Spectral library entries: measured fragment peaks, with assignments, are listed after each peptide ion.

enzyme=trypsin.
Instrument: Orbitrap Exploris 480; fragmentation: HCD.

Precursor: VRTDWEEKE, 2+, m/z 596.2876
(101.828 329)
(102.056 1296) <imm E>
(129.103 10000)
(130.051 212) <y1-H2O>
(130.066 490)
(148.061 739) <y1>
(187.145 289)
(222.124 226)
(239.152 489) <b2-NH3>
(240.136 3066)
(241.143 227)
(256.178 281) <b2>
(258.146 506) <y2-H2O>
(259.128 517) <y2-NH3>
(276.157 2527) <y2>
(369.180 210)
(387.190 612) <y3-H2O>
(394.191 208) <b6++>
(405.201 817) <y3>
(472.254 2838) <b4>
(483.222 430)
(509.274 235)
(525.272 245)
(531.769 1277)
(568.314 238)
(578.283 571)
(578.774 261)
(587.284 1711) <p-H2O++>
(588.275 218)
(658.334 1893) <b5>
(720.325 516) <y5>
(759.383 1429) <a6>
(787.378 6474) <b6>
(888.427 2751) <a7>
(898.407 453) <b7-H2O>
(916.422 9110) <b7>
(933.449 524)
(936.396 287) <y7>
(976.472 199)
(1044.523 828) <b8>
Estimated probability: 99%

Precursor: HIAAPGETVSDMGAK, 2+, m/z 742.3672
(110.072 4994) <imm H>
(121.283 310)
(129.103 496) <y1-H2O>
(130.087 225) <y1-NH3>
(137.070 343)
(138.067 513)
(147.114 523) <y1>
(178.135 434)
(206.130 208)
(218.151 319) <y2>
(223.156 9158) <a2>
(251.152 7499) <b2>
(275.172 585) <y3>
(284.126 225) <int. PGE>
(304.178 1984) <b3-H2O>
(322.189 2103) <b3>
(365.231 328) <a4>
(393.226 3877) <b4>
(406.214 1618) <y4>
(521.240 428) <y5>
(546.258 698) <y11++>
(581.781 295) <y12++>
(608.275 1215) <y6>
(676.342 262) <b7>
(686.300 886)
(707.339 446) <y7>
(733.362 609) <p-H2O++>
(777.391 194) <b8>
(808.388 715) <y8>
(945.404 350)
(994.455 584) <y10>
(1016.440 244)
(1073.498 439) <y11-H2O>
(1078.523 633) <b11>
(1091.509 8820) <y11>
(1162.547 2384) <y12>
(1215.581 340) <y13-H2O>
(1233.585 10000) <y13>
(1337.623 375) <b14>
(1346.668 1374) <y14>
Estimated probability: 99%

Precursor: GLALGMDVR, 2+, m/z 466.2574
(102.069 279)
(120.082 423)
(124.712 239)
(129.104 687)
(130.087 610)
(143.119 6562) <a2>
(147.114 981)
(157.135 3438) <int. LA-CO>
(171.114 6216) <b2>
(175.120 1037) <y1>
(185.130 897) <int. LA>
(197.130 689)
(219.115 271)
(230.151 389)
(242.152 4878) <b3>
(248.163 1177)
(274.189 6079) <y2>
(274.225 409)
(317.224 478)
(327.242 247)
(389.216 293) <y3>
(464.288 384)
(520.256 592) <y4>
(523.776 264)
(560.252 330) <y5-NH3>
(577.280 10000) <y5>
(690.365 5156) <y6>
(747.367 1602)
(761.403 5723) <y7>
(860.454 698)
Estimated probability: 99%